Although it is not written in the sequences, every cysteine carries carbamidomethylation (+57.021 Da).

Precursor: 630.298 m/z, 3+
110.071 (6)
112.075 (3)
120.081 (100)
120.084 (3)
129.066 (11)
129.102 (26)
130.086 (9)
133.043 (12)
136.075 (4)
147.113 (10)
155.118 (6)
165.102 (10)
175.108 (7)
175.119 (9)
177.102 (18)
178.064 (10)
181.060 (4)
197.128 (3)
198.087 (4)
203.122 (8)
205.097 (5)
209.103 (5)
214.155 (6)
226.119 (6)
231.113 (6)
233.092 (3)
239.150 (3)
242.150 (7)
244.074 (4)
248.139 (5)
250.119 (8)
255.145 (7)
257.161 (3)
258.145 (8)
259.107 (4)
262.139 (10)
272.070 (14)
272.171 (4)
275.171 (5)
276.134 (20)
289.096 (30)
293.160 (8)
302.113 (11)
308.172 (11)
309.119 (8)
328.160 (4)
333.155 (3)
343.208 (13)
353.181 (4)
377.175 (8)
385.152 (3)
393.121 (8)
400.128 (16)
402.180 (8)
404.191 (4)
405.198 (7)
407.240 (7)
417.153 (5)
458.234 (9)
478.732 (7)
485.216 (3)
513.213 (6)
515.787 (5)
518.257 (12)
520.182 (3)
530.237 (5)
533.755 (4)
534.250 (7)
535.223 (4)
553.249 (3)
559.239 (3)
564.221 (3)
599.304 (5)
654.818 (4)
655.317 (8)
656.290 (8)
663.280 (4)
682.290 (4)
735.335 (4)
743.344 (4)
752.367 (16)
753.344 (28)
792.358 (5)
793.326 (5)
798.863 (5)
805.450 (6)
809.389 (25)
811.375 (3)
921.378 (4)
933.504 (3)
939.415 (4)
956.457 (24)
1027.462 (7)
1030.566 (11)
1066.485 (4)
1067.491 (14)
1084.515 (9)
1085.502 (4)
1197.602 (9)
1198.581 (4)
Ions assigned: 147.113 = y1 | 275.171 = y2 | 518.257 = y4 | 655.317 = y5 | 328.160 = y5(2+) | 752.367 = y6 | 809.389 = y7 | 405.198 = y7(2+) | 956.457 = y8 | 478.732 = y8(2+) | 1084.515 = y9 | 1197.602 = y10 | 599.304 = y10(2+) | 129.066 = b2 | 276.134 = b3 | 404.191 = b4 | 564.221 = b5 | 743.344 = b13(2+) | 129.102 = y1-H2O | 130.086 = y1-NH3 | 257.161 = y2-H2O | 258.145 = y2-NH3 | 735.335 = y6-NH3 | 792.358 = y7-NH3 | 1067.491 = y9-NH3 | 533.755 = y9-H2O(2+) | 534.250 = y9-NH3(2+) | 654.818 = y11-NH3(2+) | 248.139 = a3 | 177.102 = internal-GF-CO | 205.097 = internal-GF | 214.155 = internal-QI-CO | 242.150 = internal-QI | 289.096 = internal-QC | 333.155 = internal-GFQ | 402.180 = internal-CQI | 417.153 = internal-QCQ | 530.237 = internal-QCQI | 110.071 = Imm-H | 120.081 = Imm-F | 133.043 = Imm-C(cam)
Putative IDs:
#1 AGFQCQIQFGPHNEQK, high
Modified residues: only the fixed ones; Share of listed intensity explained: 55%; From protein: Talin-1 (TLN1, Q9Y490); Location: 239-254; Organism: Homo sapiens; Measured neutral mass: 1887.872 Da

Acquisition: Material from Homo sapiens was analysed. The sample: clinical group: histologically normal; time: adult; material: urinary bladder; extract: basic reversed-phase peptide fractionation; method: basic reversed-phase fractionation, LTQ Orbitrap Elite; fraction: 13. Fragmentation: HCD.